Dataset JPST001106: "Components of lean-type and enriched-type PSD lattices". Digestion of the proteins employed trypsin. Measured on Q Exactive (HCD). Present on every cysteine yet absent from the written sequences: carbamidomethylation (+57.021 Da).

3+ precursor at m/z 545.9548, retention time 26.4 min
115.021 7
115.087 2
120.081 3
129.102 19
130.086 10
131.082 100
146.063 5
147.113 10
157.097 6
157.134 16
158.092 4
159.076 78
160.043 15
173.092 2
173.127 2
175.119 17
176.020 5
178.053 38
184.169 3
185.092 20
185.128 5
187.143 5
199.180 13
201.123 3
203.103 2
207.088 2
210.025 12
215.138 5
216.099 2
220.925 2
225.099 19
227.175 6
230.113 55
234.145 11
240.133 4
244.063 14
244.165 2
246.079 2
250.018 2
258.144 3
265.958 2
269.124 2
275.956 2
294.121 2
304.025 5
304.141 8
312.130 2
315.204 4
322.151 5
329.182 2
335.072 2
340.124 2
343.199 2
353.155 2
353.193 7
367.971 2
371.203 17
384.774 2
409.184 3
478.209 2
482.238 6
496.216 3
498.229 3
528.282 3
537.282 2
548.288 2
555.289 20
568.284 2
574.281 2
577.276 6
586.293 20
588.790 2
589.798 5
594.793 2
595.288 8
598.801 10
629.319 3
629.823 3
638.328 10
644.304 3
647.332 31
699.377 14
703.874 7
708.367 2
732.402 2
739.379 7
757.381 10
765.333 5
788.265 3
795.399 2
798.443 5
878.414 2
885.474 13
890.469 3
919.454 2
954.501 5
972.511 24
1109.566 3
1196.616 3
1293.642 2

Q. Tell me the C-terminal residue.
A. It is lysine (K).

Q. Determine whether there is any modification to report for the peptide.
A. The answer is no.

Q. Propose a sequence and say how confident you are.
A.
#1 SAALPSHSSVISQHSK - confident, 99%

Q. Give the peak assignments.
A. 131.082 a2+, 159.076 b2+, 230.113 b3+, 647.332 y12++, 972.511 y9+, 185.092 int(PS), 555.289 y10++, 586.293 y5+, 129.102 y1-H2O+, 225.099 int(SH), 371.203 y3+, 157.134 int(AL-CO), 699.377 y6+, 885.474 y8+, 234.145 y2+, 147.113 y1+, 130.086 y1-NH3+, 638.328 y12-H2O++, 598.801 y11++, 304.141 int(PSH-H2O), 703.874 y13++, 353.193 y3-H2O+, 739.379 y14++, 482.238 y4-NH3+, 157.097 int(PS-CO), 589.798 y11-H2O++, 185.128 int(AL), 798.443 y7+, 322.151 int(PSH), 954.501 y9-H2O+, 315.204 a4+, 201.123 int(IS), 409.184 int(PSHS), 1109.566 y10+, 496.216 int(PSHSS), 1196.616 y11+, 568.284 y5-H2O+, 312.130 int(SHS), 343.199 b4+, 216.099 int(SQ), 294.121 int(SHS-H2O), 1293.642 y12+, 329.182 int(ISQ), 173.127 int(IS-CO), 919.454 b10-H2O+, 207.088 int(SH-H2O), 353.155 int(SQH)

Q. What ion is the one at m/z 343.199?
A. m/z 343.199 is due to b4+, that is, the first 4 residues (SAAL), charge 1+.